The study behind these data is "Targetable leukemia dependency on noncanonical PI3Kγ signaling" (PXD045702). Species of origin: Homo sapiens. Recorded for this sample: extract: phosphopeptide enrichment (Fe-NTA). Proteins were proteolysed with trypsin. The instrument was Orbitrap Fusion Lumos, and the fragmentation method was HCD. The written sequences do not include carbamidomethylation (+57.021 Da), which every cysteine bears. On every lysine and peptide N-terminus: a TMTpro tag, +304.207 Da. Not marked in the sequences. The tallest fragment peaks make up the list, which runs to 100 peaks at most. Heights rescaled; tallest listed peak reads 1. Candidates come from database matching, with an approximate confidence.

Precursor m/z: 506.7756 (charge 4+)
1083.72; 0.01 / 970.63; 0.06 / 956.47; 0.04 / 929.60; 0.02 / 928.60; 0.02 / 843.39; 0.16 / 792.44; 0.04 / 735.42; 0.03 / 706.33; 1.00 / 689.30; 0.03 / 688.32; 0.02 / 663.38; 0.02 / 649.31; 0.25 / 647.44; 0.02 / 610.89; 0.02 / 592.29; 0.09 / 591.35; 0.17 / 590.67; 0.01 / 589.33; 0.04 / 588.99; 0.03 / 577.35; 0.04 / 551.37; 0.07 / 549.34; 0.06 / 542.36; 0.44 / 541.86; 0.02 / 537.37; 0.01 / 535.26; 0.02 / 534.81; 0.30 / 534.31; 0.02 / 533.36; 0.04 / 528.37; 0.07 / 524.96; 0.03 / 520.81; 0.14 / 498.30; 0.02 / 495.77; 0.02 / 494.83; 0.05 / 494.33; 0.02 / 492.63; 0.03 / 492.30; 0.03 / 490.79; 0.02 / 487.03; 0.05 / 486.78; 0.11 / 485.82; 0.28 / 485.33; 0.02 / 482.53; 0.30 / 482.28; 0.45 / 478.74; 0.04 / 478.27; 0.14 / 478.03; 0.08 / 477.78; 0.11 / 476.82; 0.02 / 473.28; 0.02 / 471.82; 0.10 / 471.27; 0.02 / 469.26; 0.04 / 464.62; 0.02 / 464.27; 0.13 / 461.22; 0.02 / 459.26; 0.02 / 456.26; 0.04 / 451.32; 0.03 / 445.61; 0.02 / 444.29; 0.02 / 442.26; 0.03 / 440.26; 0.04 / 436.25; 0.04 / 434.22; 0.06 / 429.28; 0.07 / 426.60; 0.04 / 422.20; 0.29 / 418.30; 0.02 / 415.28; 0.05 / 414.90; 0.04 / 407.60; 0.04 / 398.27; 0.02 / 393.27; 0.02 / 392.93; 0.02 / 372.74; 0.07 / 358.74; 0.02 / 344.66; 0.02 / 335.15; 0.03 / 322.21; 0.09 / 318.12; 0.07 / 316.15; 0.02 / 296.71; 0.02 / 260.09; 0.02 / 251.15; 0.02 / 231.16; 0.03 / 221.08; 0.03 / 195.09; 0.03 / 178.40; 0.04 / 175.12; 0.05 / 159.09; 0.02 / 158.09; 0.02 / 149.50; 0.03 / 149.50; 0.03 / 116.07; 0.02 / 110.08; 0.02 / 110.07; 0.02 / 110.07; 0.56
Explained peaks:
175.12 y1
335.15 y2
434.22 y3
535.26 y4
592.29 y5
649.31 y6
706.33 y7
843.39 y8
422.20 y8++
956.47 y9
478.74 y9++
231.16 b1++
478.27 b5++
534.81 b6++
591.35 b7++
440.26 b8+++
459.26 b9+++
158.09 y1-NH3
318.12 y2-NH3
316.15 y6-H2O++
688.32 y7-H2O
689.30 y7-NH3
344.66 y7-H2O++
322.21 b3-H3PO4++
372.74 b4-H3PO4++
429.28 b5-H3PO4++
469.26 b5-H2O++
970.63 b6-H3PO4
485.82 b6-H3PO4++
1083.72 b7-H3PO4
542.36 b7-H3PO4++
610.89 b8-H3PO4++
482.28 p-H3PO4++++
195.09 int. HG
251.15 int. LH
110.07 Imm-H
482.53 p-H3PO4++++ iso1
First choice: RLS(ph)TLILHGGGTVCR (0.95)
Chemical formula: C77[13C]7H148N25[15N]2O26PS | Share of listed intensity explained: 70% | Cleavages seen: 11 of 14 | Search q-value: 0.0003 | Measured neutral mass: 2023.073 Da | Order not shown by the fragments: L2-L5